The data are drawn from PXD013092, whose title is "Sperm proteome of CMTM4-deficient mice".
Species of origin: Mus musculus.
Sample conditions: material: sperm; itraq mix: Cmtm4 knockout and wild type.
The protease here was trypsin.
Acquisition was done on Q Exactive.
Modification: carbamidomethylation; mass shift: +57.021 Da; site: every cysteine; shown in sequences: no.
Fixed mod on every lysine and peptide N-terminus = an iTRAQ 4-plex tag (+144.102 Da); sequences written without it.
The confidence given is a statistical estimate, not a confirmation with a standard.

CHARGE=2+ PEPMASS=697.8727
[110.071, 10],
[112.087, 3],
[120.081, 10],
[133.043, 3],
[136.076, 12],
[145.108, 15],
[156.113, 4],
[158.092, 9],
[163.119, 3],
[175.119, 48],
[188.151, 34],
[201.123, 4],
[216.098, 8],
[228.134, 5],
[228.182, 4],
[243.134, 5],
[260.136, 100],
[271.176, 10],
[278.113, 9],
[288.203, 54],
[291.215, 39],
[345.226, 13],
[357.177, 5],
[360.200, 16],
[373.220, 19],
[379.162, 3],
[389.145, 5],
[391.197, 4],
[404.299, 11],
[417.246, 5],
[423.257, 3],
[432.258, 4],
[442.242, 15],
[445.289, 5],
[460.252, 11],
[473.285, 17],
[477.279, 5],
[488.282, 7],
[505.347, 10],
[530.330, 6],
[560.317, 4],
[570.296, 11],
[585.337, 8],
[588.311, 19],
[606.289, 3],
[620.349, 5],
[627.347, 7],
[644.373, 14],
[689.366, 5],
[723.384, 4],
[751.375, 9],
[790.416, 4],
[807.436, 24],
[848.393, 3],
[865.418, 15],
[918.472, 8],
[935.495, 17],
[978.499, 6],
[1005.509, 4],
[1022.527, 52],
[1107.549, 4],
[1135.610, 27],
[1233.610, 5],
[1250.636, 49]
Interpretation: DISQYNLEIR (confidence 99%)
PTMs: only the fixed ones
Calculated mass: 1393.7323 Da
Bonds covered: 9 of 9
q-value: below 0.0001
Protein match: Coiled-coil domain-containing protein 63 (Ccdc63, Q8CDV6)
Position in protein: 238-247
Taxon: Mus musculus
Stretches of unproven order: none
Matched peaks:
m/z 175.119: y1 +R
m/z 288.203: y2 +I
m/z 417.246: y3 +E
m/z 530.330: y4 +L
m/z 644.373: y5 +N
m/z 807.436: y6 +Y
m/z 935.495: y7 +Q
m/z 1022.527: y8 +S
m/z 1135.610: y9 +I
m/z 260.136: b1 +D
m/z 373.220: b2 +I
m/z 460.252: b3 +S
m/z 588.311: b4 +Q
m/z 751.375: b5 +Y
m/z 865.418: b6 +N
m/z 978.499: b7 +L
m/z 1107.549: b8 +E
m/z 158.092: y1-NH3
m/z 271.176: y2-NH3
m/z 627.347: y5-NH3
m/z 790.416: y6-NH3
m/z 918.472: y7-NH3
m/z 1005.509: y8-NH3
m/z 442.242: b3-H2O
m/z 570.296: b4-H2O
m/z 848.393: b6-NH3
m/z 345.226: a2
m/z 432.258: a3
m/z 560.317: a4
m/z 723.384: a5
m/z 689.366: parent-NH3++
m/z 201.123: IS internal
m/z 216.098: SQ internal
m/z 228.134: NL internal
m/z 243.134: LE internal
m/z 278.113: YN internal
m/z 357.177: NLE internal
m/z 379.162: SQY internal
m/z 391.197: YNL internal
m/z 112.087: R-NH3 immonium
m/z 136.076: Y immonium
m/z 145.108: cleaved tag